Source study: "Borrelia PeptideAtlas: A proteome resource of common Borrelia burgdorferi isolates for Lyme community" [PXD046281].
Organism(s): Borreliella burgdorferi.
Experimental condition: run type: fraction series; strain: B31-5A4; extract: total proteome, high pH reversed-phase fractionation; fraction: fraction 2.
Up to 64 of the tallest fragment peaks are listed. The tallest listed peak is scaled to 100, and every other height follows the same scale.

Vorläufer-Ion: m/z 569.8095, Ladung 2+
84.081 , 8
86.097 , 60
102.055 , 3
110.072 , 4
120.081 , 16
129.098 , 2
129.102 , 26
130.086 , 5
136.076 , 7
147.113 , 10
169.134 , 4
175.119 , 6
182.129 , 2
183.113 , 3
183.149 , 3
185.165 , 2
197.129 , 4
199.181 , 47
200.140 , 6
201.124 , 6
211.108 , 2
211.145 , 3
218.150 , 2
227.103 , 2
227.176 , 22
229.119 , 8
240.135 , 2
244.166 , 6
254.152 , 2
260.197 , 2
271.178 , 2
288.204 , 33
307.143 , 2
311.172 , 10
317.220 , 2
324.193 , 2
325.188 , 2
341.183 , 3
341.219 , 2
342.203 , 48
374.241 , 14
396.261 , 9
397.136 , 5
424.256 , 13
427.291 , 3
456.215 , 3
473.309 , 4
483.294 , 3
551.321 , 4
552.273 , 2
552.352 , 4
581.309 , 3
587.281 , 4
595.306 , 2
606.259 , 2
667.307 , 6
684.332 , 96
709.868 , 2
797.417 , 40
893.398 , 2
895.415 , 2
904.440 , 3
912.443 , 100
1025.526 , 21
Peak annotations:
  147.113 y1 +K
  260.197 y2 +I
  797.417 y6
  912.443 y7 +N[Deamidated]
  1025.526 y8 +L
  227.176 b2 +LL
  342.203 b3 +N[Deamidated]
  129.102 y1-18
  130.086 y1-17
  895.415 y7-17
  324.193 b3-18
  199.181 a2
  201.124 int LN[Deamidated]-28
  229.119 int LN[Deamidated]
  84.081 K-17 immonium
  86.097 L/I immonium
Best hit: LLN[Deamidated]T[Phospho]DIKIK (98%)
Modified residues: deamidation on N3 and phosphorylation on T4
Precursor error: -0.2 ppm
Cleavages seen: 5 of 8
Measured neutral mass: 1137.604 Da